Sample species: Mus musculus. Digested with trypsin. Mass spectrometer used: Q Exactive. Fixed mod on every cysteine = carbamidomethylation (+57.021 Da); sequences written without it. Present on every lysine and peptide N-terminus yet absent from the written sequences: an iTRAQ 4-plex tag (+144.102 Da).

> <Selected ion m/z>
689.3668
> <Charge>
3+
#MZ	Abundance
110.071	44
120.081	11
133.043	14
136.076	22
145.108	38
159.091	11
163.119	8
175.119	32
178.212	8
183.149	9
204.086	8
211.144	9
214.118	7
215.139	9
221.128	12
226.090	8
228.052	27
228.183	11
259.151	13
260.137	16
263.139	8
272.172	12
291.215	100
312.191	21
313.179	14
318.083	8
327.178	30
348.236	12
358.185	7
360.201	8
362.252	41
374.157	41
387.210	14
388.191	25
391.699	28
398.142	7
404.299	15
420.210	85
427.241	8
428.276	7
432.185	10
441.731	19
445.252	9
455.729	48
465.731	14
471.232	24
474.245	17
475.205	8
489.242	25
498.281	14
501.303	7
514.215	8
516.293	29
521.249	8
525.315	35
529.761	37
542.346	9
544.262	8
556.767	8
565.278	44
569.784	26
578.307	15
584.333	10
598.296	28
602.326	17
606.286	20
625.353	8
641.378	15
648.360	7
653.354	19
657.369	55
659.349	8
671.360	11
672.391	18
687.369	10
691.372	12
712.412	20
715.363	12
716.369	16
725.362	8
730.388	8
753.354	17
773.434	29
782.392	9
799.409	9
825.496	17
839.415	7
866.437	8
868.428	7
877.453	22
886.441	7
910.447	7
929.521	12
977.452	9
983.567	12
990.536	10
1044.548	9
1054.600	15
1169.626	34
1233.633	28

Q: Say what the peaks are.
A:
y1 +K 291.215
y2 +A 362.252
y3 +Y 525.315
y5 +TF 773.434
y7 +GV 929.521
b3 +AQT 445.252
b4 +A 516.293
b5 +H 653.354
b5++ 327.178
b6 +E 782.392
b6++ 391.699
b7 +G 839.415
b7++ 420.210
b8 +A 910.447
b8++ 455.729
b3-H2O 427.241
b4-H2O 498.281
a5 625.353
H immonium 110.071
F immonium 120.081
Y immonium 136.076
whole tag 145.108

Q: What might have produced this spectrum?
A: AQTAHEGALNGVTFYAK - very strong, 99%

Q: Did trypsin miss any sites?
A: It has none.

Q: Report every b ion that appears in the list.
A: b3, b4, b5, b6, b7 and b8.

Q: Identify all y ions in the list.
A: y1, y2, y3, y5 and y7.

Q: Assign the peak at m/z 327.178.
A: The annotation at m/z 327.178 is b5++, which stands for the first 5 residues (AQTAH), charge 2+.